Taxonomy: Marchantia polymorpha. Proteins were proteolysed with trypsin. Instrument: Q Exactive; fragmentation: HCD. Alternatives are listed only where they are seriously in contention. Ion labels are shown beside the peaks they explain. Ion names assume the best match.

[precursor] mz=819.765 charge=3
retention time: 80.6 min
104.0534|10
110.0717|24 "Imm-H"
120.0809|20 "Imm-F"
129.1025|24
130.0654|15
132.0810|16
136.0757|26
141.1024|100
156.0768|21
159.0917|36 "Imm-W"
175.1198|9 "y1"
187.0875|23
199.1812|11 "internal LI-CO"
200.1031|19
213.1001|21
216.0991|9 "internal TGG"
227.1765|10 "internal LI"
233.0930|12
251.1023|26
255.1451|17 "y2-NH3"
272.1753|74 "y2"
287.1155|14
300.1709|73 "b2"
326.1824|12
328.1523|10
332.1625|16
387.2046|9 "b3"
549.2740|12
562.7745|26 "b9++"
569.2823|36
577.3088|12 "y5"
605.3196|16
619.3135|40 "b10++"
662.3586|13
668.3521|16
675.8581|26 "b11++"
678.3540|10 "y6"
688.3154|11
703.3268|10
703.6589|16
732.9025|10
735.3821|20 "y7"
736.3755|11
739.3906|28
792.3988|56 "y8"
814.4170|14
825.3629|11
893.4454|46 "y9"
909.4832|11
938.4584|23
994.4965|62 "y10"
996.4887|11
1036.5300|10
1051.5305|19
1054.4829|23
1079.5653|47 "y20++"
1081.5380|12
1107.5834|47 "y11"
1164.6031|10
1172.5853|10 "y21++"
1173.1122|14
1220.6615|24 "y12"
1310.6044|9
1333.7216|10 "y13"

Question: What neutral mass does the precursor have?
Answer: Taking the proton mass 1.00728 off the m/z and then multiplying by 3 gives 2456.273 Da.

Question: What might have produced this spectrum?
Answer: IWSDEEKVHLILTTGGTGFTPR [very strong]